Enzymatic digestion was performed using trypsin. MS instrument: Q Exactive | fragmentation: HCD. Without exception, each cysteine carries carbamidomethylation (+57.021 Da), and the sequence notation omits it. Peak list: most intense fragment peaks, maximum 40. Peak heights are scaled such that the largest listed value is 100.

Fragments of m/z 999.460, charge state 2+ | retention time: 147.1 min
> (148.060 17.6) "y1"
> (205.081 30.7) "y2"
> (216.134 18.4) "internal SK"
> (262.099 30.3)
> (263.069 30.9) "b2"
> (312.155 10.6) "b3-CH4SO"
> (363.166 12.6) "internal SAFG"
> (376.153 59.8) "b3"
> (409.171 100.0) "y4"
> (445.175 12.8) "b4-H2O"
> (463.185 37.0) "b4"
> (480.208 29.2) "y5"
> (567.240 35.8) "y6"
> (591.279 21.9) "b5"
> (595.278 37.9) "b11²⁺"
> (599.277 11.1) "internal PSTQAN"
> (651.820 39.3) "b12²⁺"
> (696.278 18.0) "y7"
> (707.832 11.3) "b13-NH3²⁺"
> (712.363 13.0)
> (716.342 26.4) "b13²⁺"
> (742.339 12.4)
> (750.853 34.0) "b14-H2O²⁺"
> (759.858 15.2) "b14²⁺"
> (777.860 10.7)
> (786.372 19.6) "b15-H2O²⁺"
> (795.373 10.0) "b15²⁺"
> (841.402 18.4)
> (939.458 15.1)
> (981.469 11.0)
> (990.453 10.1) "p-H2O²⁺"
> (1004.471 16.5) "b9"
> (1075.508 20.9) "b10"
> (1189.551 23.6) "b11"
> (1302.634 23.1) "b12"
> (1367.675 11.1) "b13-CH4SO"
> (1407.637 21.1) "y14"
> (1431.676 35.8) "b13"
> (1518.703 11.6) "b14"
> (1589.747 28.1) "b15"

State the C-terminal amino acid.
That is glutamate (E).

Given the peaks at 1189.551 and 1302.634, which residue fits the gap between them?
That is a gap of 113.083, so it matches leucine or isoleucine (L/I) (residue mass 113.084).

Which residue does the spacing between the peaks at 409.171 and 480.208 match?
The gap equals 71.037 and corresponds to alanine (A), which has a residue mass of 71.037.

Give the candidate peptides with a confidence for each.
M[Oxidation]DLSKPSTQANLESAFGGE
ID confidence: confident, 99%